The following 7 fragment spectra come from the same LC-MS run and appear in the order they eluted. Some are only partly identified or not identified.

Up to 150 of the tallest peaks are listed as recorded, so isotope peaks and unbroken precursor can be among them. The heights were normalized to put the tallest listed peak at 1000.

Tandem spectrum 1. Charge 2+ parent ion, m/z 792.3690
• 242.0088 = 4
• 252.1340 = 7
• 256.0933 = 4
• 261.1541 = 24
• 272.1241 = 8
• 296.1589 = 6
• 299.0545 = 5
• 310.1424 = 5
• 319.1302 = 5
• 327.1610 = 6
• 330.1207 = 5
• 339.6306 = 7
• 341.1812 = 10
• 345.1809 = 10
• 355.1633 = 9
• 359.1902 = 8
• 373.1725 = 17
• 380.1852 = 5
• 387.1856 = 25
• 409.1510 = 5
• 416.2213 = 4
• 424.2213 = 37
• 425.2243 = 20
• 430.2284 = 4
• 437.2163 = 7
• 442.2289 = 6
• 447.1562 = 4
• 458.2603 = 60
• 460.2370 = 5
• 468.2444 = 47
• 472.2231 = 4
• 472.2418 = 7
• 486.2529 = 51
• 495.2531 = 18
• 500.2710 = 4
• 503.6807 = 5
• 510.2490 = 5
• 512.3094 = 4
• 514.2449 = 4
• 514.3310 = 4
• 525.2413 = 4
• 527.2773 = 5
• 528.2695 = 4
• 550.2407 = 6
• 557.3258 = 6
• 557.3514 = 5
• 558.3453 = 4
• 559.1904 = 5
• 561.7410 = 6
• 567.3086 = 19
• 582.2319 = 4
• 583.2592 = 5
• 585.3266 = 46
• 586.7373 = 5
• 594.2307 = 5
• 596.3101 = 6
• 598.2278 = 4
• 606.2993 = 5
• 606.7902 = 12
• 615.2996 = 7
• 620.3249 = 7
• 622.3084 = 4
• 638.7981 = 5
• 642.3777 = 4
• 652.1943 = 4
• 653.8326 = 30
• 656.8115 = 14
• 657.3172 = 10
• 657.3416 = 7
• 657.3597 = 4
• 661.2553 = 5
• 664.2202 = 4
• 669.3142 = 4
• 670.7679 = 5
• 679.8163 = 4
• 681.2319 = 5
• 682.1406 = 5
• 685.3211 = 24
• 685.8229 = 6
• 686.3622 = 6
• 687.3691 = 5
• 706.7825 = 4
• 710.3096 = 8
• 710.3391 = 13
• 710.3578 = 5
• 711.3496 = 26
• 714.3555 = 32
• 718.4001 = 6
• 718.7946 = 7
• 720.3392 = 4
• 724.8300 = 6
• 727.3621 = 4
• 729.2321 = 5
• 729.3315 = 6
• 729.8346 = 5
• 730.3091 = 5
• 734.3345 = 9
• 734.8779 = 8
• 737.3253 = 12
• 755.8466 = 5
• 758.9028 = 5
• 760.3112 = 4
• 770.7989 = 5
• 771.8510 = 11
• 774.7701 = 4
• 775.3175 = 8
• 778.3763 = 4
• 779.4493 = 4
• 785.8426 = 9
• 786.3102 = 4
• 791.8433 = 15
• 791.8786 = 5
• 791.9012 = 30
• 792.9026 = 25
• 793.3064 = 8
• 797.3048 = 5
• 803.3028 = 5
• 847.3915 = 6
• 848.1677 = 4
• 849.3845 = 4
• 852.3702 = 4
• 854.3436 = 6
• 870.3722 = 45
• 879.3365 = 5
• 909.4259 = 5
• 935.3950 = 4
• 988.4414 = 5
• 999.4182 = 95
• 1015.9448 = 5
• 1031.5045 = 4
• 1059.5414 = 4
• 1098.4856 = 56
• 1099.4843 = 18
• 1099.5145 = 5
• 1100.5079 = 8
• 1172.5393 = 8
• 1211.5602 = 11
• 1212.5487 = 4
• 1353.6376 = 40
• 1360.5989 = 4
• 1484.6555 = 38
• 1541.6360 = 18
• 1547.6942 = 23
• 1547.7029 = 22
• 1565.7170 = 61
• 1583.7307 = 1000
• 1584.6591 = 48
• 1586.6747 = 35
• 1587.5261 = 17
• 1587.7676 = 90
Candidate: no confident match
Some peaks fit a peptide that may have been co-isolated: VNGTIVEC(cam)NTAYGGK (2+, m/z 791.88): y3+ 261.1541, y4+ 424.2213, y5+ 495.2531, y8+ 870.3722, y9+ 999.4182, y10+ 1098.4856

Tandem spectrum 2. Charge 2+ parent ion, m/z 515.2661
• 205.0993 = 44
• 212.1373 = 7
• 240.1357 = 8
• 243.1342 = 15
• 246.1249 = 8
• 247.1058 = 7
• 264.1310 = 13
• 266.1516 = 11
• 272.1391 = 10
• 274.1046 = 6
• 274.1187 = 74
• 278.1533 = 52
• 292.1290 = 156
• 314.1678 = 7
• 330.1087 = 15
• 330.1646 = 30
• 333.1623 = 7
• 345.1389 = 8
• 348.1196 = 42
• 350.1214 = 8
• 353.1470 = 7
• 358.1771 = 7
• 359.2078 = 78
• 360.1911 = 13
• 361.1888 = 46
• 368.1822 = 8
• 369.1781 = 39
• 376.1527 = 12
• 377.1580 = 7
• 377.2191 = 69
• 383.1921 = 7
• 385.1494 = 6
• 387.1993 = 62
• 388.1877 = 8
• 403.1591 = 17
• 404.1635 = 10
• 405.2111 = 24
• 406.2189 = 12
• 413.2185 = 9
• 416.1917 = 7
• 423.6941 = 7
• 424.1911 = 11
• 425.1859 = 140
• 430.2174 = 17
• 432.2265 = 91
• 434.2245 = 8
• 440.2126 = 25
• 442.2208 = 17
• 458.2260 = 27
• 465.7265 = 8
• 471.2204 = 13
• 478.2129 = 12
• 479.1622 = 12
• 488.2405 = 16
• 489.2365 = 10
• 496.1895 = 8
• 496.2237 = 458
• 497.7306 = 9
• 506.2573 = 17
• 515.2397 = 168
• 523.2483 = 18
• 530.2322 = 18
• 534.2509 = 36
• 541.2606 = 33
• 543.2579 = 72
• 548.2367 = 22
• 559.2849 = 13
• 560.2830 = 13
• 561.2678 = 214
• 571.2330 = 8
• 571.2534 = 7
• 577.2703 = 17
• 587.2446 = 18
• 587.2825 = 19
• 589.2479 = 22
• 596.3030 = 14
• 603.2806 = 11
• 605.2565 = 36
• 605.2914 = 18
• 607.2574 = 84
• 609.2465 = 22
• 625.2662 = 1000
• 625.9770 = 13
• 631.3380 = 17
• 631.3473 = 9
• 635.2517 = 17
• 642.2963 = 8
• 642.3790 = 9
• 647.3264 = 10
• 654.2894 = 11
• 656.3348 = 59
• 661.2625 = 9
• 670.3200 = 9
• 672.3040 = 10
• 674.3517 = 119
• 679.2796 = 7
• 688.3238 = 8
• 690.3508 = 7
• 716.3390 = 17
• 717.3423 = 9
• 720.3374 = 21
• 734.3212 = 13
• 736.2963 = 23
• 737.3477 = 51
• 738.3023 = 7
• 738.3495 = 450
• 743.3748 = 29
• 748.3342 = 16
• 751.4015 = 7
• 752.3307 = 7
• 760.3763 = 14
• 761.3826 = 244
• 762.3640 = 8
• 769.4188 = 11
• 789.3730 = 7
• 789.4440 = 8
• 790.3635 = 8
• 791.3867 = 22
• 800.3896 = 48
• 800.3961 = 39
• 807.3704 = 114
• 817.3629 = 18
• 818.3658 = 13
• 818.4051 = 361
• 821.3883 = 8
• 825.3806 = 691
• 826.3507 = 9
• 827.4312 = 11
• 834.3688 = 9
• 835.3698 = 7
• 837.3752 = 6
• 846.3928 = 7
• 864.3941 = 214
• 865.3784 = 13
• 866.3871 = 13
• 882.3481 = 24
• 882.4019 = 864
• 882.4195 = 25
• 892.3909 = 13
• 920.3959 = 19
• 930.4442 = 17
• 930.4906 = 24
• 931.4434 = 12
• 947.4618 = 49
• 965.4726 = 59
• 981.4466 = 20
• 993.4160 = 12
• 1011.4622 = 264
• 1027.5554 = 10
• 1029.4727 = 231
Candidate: unassigned
Some peaks fit a peptide that may have been co-isolated: FGSLEAM(ox)MK (2+, m/z 515.24): b2+ 205.0993, y2+ 278.1533, b3+ 292.1290, b4+ 405.2111, y3+ 425.1859, y4+ 496.2237, b6+ 605.2914, y5+ 625.2662, y6+ 738.3495, b7+ 752.3307, y7+ 825.3806, y8+ 882.4019

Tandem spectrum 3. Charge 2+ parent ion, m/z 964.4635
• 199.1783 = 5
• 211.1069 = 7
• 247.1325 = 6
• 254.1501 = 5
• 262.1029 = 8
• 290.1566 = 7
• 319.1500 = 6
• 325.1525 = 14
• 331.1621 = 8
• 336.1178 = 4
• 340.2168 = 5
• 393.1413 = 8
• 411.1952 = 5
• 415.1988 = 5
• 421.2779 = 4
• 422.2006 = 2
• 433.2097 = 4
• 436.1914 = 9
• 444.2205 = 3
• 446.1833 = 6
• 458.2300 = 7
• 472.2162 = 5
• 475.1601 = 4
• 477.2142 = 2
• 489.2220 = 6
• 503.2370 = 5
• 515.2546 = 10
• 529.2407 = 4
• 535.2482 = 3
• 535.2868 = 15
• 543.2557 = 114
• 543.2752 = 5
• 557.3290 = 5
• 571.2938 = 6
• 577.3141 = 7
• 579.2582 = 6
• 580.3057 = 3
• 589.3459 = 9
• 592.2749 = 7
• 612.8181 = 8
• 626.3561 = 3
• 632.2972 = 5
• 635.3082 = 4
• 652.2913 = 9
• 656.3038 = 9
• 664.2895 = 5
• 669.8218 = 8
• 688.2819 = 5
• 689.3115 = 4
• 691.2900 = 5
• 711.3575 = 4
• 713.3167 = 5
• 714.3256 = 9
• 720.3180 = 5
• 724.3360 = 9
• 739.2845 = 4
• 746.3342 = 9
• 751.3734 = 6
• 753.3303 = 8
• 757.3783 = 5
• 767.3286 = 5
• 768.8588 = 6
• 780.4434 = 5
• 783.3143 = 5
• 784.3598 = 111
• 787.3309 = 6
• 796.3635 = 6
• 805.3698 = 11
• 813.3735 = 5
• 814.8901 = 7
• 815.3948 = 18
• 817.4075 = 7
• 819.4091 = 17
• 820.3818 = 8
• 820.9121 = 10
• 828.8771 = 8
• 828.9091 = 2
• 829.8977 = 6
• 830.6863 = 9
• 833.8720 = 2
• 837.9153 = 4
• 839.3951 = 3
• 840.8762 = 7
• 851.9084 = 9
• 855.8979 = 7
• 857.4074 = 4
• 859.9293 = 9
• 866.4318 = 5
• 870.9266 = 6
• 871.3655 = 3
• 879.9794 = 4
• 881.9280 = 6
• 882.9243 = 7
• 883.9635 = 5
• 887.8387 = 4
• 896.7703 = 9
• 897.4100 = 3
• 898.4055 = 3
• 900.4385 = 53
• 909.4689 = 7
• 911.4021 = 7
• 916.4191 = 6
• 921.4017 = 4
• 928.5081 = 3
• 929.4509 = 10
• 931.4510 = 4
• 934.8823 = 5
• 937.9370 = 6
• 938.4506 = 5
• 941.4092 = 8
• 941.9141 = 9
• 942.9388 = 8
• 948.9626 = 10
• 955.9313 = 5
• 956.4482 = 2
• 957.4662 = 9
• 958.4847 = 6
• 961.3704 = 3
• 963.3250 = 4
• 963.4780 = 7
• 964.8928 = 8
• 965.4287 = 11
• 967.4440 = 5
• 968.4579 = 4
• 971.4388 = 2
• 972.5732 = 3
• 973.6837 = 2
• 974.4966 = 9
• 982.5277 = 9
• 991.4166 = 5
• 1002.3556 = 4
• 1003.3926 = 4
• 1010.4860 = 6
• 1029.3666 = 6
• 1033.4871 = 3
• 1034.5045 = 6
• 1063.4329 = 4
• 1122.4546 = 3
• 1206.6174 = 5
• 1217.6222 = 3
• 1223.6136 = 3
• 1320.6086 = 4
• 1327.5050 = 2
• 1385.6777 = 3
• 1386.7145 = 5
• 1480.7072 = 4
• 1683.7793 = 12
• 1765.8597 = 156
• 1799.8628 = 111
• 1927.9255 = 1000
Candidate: none found

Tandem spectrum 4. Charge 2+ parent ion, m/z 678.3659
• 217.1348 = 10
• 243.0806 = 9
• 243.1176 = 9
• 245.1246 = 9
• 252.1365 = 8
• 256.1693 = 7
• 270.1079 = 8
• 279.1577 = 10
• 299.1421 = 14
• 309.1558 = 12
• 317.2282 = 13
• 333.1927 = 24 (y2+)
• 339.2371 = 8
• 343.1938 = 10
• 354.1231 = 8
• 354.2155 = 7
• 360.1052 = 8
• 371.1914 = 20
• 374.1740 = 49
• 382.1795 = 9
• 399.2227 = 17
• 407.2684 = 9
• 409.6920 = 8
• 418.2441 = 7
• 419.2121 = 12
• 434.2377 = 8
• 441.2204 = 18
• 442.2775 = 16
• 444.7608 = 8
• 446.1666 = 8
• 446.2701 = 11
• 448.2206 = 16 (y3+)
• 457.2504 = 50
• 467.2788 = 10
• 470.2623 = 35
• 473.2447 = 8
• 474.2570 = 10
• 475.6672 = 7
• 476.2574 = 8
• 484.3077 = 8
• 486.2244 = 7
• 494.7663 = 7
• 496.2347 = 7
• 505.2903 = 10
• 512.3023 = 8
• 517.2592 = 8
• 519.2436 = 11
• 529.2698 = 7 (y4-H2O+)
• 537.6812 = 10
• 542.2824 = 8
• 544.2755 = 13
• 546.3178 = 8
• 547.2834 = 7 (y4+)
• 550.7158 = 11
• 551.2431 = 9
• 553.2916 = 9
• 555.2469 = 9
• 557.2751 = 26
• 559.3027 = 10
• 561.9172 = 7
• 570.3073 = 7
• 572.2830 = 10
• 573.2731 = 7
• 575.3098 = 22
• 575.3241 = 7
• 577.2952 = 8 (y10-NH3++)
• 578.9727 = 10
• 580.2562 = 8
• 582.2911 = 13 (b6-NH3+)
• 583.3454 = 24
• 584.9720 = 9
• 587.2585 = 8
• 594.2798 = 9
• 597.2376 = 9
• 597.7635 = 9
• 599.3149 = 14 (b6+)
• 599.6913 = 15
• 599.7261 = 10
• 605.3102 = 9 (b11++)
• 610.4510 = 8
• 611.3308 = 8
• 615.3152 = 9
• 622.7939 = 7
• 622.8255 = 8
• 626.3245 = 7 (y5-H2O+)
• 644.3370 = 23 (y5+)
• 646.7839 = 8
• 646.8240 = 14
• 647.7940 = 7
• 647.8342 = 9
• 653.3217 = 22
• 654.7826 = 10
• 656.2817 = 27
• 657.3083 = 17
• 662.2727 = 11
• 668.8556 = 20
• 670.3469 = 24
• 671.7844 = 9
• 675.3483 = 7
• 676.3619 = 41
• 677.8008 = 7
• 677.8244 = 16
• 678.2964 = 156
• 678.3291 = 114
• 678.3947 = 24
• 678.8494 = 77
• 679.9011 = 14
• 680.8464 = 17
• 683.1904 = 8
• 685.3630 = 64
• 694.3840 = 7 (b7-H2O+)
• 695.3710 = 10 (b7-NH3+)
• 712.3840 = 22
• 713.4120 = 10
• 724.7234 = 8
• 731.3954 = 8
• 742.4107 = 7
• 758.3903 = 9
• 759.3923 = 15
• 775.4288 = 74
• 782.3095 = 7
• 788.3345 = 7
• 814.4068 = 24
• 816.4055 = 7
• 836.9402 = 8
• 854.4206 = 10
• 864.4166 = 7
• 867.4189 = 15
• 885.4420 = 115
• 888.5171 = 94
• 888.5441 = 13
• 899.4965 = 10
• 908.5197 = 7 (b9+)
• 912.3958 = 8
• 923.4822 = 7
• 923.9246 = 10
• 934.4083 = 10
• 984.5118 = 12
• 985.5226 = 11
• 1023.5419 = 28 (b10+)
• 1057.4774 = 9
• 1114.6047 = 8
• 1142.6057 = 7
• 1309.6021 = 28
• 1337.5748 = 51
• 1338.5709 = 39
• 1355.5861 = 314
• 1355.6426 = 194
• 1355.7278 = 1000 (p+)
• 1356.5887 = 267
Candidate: KGGQVELPVDWK (prob. 45%); else anything else (prob. 55%)
Probable co-eluting peptide: LMEVAELDPQGR (2+, m/z 679.34): b3+ 374.1740, y4+ 457.2504, b4+ 473.2447, y5+ 572.2830, y6+ 685.3630, y7+ 814.4068, y8+ 885.4420, y9+ 984.5118

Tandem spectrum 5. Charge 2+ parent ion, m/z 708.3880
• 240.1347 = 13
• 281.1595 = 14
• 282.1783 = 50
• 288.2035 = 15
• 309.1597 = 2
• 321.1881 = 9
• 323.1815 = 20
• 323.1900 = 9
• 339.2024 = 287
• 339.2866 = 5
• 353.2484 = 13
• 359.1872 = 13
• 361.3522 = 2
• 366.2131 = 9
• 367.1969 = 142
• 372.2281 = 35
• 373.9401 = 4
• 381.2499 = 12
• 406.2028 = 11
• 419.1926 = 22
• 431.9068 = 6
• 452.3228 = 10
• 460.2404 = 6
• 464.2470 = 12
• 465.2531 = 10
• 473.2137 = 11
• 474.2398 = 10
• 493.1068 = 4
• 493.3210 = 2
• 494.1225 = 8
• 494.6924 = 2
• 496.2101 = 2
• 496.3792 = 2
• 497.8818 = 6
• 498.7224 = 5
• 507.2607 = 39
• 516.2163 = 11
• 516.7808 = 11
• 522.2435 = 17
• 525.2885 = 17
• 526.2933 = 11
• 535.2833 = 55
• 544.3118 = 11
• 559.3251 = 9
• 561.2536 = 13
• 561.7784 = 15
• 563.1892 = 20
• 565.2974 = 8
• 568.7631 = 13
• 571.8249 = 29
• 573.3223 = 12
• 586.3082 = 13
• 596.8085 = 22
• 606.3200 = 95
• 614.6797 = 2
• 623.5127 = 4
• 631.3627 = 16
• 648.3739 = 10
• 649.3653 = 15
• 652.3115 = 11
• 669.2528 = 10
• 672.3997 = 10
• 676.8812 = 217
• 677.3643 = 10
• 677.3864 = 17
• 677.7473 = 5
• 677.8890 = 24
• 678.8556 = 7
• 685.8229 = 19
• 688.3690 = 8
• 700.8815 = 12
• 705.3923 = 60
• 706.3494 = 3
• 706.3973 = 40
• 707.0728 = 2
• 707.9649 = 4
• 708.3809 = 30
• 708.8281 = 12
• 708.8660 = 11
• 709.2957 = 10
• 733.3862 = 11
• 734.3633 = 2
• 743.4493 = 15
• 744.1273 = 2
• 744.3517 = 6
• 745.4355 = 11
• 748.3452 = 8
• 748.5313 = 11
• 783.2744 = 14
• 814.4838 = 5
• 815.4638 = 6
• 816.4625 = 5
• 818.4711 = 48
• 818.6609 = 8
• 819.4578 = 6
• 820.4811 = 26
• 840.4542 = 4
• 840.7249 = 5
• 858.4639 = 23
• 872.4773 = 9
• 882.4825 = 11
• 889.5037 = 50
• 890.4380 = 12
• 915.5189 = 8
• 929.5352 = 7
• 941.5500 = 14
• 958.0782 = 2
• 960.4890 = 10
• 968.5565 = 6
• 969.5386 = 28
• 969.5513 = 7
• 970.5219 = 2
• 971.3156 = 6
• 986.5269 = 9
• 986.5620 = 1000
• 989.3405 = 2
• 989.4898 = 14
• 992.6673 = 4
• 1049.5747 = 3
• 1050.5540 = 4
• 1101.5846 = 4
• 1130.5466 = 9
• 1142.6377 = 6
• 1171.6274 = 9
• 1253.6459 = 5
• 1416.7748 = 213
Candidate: unassigned

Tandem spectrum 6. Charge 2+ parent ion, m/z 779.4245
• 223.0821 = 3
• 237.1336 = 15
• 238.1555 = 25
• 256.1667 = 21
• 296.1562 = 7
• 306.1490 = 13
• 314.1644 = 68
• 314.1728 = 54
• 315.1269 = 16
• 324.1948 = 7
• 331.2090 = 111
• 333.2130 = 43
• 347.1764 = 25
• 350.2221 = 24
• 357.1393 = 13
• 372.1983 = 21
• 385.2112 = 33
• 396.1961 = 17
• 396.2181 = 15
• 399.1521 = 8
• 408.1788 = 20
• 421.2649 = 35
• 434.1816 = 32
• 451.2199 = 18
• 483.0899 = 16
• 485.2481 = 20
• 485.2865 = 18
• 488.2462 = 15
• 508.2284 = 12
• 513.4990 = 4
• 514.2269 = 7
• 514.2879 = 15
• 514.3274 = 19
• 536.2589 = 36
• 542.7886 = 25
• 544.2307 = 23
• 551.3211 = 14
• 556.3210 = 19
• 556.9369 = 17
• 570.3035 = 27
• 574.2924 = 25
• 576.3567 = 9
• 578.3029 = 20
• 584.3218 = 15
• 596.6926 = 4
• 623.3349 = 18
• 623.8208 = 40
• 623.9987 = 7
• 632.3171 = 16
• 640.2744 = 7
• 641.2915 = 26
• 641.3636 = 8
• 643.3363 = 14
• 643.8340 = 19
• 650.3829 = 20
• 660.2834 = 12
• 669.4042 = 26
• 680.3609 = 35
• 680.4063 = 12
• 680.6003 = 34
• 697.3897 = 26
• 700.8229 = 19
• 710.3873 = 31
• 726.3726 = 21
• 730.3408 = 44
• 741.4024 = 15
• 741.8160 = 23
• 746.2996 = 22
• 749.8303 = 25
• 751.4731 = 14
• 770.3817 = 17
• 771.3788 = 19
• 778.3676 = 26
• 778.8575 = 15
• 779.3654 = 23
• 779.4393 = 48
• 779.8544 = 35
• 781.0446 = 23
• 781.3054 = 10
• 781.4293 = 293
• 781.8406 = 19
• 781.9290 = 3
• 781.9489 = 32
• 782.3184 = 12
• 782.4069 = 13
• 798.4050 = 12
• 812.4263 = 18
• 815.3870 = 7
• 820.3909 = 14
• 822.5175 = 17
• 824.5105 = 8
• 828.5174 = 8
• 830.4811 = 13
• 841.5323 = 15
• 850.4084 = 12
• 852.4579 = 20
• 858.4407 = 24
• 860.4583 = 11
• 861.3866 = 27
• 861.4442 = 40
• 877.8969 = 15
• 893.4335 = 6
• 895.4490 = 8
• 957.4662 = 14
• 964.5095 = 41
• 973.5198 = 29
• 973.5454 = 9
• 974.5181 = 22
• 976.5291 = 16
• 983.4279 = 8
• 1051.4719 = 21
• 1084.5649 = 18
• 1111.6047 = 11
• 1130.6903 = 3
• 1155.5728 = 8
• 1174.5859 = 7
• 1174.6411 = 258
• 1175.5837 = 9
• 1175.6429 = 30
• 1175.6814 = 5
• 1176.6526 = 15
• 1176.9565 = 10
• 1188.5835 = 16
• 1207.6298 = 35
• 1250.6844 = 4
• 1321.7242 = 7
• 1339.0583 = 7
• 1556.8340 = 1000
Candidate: no reliable match
Some peaks fit a peptide that may have been co-isolated: EALAPLNAEVAYAVK (2+, m/z 779.93): b3+ 314.1728, b4+ 385.2112, y5+ 551.3211, y6+ 650.3829, y9+ 964.5095, y11+ 1174.6411

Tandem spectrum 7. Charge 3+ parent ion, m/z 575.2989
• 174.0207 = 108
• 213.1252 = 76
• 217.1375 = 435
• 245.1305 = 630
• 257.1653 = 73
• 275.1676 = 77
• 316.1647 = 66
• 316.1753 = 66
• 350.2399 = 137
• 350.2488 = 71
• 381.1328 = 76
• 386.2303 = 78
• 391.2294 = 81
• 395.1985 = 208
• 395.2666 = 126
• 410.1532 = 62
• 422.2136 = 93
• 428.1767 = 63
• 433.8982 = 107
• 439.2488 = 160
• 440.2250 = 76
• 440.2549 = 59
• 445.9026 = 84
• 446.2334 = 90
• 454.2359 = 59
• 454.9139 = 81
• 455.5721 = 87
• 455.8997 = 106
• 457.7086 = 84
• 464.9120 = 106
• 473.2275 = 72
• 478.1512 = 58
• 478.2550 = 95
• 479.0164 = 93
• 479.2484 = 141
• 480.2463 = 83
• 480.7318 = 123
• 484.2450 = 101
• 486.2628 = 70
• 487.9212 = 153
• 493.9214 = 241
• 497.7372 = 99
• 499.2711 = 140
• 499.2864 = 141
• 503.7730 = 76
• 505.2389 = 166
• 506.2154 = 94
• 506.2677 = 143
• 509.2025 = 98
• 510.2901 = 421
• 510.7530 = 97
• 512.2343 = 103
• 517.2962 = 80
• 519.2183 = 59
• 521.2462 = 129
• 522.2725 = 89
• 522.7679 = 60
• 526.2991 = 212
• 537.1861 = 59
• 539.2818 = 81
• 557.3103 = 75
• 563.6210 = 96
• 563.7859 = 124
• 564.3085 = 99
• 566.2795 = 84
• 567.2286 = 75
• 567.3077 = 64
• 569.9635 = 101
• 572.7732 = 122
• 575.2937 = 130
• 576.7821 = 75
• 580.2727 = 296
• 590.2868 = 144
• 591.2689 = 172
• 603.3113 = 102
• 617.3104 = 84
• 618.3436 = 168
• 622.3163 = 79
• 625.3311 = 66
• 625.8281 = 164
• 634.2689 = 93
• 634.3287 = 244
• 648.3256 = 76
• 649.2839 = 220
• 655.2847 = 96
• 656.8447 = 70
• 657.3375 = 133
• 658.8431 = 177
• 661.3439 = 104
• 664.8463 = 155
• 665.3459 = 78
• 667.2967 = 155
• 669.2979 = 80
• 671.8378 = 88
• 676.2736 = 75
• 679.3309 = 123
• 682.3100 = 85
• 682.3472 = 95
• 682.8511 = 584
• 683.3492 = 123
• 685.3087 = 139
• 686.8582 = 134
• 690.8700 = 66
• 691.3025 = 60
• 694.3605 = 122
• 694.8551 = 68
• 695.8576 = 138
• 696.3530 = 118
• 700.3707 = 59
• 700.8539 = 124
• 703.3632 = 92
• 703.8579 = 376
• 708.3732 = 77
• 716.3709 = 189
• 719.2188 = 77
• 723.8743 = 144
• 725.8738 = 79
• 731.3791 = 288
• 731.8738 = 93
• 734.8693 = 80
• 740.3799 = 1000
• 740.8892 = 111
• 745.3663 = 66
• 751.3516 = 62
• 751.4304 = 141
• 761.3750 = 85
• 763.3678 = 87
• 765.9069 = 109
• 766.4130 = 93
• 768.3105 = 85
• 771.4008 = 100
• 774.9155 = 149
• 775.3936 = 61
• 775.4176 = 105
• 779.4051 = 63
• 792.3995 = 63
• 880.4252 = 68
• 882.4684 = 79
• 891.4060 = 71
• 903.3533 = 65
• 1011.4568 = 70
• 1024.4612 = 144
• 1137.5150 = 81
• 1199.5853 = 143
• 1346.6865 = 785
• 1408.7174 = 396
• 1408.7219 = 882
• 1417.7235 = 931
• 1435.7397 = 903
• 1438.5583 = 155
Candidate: unknown

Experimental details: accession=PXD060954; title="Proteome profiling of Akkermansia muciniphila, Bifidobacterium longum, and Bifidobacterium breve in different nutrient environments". Source species: Akkermansia muciniphila ATCC BAA-835. The study asks how glycans shape growth and protein expression of Akkermansia muciniphila, Bifidobacterium breve and Bifidobacterium longum in monoculture and pairwise co-culture. Cultures were grown anaerobically for 24 h in BHI base medium alone or with glucose + N-acetylglucosamine, mucin or arabinoxylan, with three biological replicates each, and analysed by label-free proteomics. Experimental condition: strain: ATCC BAA-835; treatment: monoculture; medium: BHI base medium; material: cell pellet; time: 24 h. The proteins were cleaved with trypsin. The peptides were measured on timsTOF Pro.